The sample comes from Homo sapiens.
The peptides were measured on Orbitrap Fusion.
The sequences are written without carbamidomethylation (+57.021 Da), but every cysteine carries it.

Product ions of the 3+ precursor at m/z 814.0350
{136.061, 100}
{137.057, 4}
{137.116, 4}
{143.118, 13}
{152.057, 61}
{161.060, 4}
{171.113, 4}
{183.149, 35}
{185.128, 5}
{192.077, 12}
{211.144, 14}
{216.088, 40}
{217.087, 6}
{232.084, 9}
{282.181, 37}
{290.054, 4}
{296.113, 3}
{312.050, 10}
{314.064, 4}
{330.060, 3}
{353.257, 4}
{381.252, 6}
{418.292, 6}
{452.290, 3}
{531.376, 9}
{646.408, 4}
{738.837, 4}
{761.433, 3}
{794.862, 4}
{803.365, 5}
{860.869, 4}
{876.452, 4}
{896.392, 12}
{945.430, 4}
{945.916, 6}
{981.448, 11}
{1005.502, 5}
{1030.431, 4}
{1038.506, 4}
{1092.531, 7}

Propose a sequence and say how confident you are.
AVPIAVADEGES[+79.9663]ESEDDDLK[+8.0142]PR[+10.0083] (90%); alternatively AVPIAVADEGESES[+79.9663]EDDDLK[+8.0142]PR[+10.0083] (10%)

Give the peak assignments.
143.118 a2 | 171.113 b2 | 185.128 y1 | 282.181 y2 | 353.257 a4 | 381.252 b4 | 418.292 y3 | 452.290 b5 | 531.376 y4 | 646.408 y5 | 738.837 y13-H3PO4^2 | 761.433 y6 | 803.365 y14-H3PO4^2 | 860.869 y15-H3PO4^2 | 876.452 y7 | 896.392 y16-H3PO4^2 | 945.916 y17-H3PO4^2 | 981.448 y18-H3PO4^2 | 1005.502 y8 | 1030.431 y18^2 | 1092.531 y9

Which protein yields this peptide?
Ubiquitin carboxyl-terminal hydrolase 20 (USP20, Q9Y2K6), residues 121 to 142.

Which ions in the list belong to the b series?
b2, b4 and b5.

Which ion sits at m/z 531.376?
Identity of m/z 531.376: y4 - the last 4 residues (LKPR), charge 1+.

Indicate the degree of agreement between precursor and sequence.
By calculation the m/z is 814.0343, which means an error of +0.9 ppm.